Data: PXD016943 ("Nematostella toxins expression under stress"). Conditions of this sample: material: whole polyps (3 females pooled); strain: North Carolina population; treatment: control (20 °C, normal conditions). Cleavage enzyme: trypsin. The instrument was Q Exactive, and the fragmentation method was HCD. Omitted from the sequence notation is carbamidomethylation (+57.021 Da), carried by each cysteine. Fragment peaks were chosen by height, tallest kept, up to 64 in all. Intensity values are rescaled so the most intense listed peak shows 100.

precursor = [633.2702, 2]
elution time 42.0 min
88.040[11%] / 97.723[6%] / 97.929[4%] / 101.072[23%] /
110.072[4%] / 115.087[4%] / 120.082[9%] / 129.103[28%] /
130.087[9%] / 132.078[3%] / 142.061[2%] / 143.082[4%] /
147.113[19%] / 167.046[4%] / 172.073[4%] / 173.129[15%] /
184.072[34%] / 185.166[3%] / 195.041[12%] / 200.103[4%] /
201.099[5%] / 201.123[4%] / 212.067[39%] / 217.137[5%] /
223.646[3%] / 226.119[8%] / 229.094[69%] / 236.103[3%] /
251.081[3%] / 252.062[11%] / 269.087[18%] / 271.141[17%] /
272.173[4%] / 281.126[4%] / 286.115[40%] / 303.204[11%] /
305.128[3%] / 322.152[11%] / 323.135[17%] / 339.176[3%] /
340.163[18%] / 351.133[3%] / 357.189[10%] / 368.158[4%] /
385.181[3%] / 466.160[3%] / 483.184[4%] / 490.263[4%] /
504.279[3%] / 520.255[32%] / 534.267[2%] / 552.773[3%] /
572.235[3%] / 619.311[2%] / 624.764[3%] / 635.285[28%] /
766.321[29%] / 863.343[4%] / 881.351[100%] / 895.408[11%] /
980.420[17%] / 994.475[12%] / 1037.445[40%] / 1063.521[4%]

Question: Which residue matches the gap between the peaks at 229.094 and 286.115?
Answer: That is a gap of 57.021, so it matches glycine (G) (residue mass 57.021).

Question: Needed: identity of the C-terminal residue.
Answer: That is lysine (K).

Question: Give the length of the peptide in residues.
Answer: The peptide has 12 residues.

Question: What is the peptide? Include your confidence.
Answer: NNGVDMDGCGVK
ID confidence: 99%
Alternative assignments: -

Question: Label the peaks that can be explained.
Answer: 88.040 Imm-D; 129.103 y(1)-H2O; 130.087 y(1)-NH3; 147.113 y(1); 172.073 int(NG); 201.099 a(2); 212.067 b(2)-NH3; 229.094 b(2); 269.087 b(3)-NH3; 271.141 int(NGV); 286.115 b(3); 303.204 y(3); 357.189 a(4); 368.158 b(4)-NH3; 385.181 b(4); 483.184 b(5)-NH3; 520.255 y(5); 635.285 y(6); 766.321 y(7); 863.343 y(8)-H2O; 881.351 y(8); 980.420 y(9); 1037.445 y(10)

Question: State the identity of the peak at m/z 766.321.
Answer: Assignment for m/z 766.321: y(7), i.e. the last 7 residues (MDGCGVK), charge 1+.